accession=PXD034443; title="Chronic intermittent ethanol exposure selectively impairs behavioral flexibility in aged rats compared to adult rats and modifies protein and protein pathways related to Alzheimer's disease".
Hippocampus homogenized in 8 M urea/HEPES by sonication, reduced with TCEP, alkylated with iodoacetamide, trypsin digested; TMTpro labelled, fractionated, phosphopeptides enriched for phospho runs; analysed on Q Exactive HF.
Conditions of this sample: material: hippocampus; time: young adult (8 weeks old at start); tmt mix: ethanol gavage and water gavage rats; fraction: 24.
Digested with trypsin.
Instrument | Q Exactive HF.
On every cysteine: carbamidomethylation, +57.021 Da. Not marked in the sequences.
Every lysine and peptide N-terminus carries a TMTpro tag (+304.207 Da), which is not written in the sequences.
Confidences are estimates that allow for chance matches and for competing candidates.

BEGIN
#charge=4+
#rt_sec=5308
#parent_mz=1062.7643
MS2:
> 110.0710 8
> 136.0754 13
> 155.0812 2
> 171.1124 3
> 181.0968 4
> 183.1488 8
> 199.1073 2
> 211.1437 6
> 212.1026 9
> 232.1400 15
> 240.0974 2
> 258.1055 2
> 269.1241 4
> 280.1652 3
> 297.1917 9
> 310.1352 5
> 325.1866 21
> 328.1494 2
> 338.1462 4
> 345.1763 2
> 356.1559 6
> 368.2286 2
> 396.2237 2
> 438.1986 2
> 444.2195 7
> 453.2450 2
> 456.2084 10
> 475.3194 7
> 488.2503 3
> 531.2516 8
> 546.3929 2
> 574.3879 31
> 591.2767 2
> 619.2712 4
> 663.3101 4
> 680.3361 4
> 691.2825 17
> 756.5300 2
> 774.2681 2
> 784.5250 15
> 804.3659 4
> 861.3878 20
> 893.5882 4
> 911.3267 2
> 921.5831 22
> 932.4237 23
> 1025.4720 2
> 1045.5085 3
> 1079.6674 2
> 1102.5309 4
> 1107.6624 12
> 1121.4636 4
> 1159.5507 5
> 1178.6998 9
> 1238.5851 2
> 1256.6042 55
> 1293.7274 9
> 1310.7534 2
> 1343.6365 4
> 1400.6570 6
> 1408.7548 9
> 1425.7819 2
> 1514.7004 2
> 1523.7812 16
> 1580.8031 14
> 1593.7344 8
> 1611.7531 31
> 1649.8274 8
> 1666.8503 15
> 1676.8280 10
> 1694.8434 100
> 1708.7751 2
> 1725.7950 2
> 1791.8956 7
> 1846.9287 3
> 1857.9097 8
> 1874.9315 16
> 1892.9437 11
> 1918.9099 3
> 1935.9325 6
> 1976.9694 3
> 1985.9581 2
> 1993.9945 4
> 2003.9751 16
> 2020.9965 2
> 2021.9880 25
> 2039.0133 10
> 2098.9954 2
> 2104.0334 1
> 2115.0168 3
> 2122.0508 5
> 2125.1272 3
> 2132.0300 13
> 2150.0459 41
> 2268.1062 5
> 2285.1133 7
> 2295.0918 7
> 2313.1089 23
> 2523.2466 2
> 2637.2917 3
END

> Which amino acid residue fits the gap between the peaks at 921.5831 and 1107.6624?
The residue matching the gap of 186.0793 is tryptophan (W), residue mass 186.0793.

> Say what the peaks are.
{"1694.8434": "b13", "1256.6042": "y13", "2150.0459": "b17", "1611.7531": "y17", "574.3879": "b3", "2021.9880": "b16", "2313.1089": "b18", "932.4237": "y9", "921.5831": "b6", "325.1866": "PLN internal", "861.3878": "y8", "691.2825": "y6", "2003.9751": "b16-H2O", "1874.9315": "b15-H2O", "1523.7812": "b11", "784.5250": "b5", "232.1400": "y2", "1666.8503": "a13", "1580.8031": "b12", "2132.0300": "b17-H2O", "136.0754": "imm Y", "1107.6624": "b7", "1892.9437": "b15", "456.2084": "PTEQ internal", "1676.8280": "b13-H2O", "1178.6998": "b8", "212.1026": "NP internal", "1408.7548": "b10", "1293.7274": "b9", "531.2516": "y5", "110.0710": "imm H", "1593.7344": "y17-H2O", "183.1488": "PL-CO internal", "475.3194": "b2", "444.2195": "y4", "2295.0918": "b18-H2O", "2285.1133": "a18", "1791.8956": "b14", "356.1559": "PNGS internal", "211.1437": "PL internal", "1400.6570": "y15", "1935.9325": "y20", "1159.5507": "y12", "2122.0508": "a17", "893.5882": "a6", "619.2712": "PTEQY internal", "1102.5309": "y11", "181.0968": "PT-H2O internal", "1343.6365": "y14", "269.1241": "GNP internal", "1993.9945": "a16", "663.3101": "y14-H2O++", "804.3659": "y7", "488.2503": "YPLN internal", "1045.5085": "y10", "2637.2917": "b21", "171.1124": "GI internal", "1918.9099": "y20-NH3", "1079.6674": "a7", "396.2237": "PGGIA internal", "1514.7004": "y16", "199.1073": "PT internal", "2523.2466": "b20", "546.3929": "a3", "328.1494": "PTE internal", "1238.5851": "y13-H2O", "756.5300": "a5", "1725.7950": "y18", "2098.9954": "y21", "453.2450": "PGGIAG internal", "155.0812": "PG internal", "1708.7751": "y18-NH3"}

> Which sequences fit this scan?
GLVPLHWADDDGNPTEQYPLNPNGSPGGIAGICSPDGR
Reliability: firm, 99%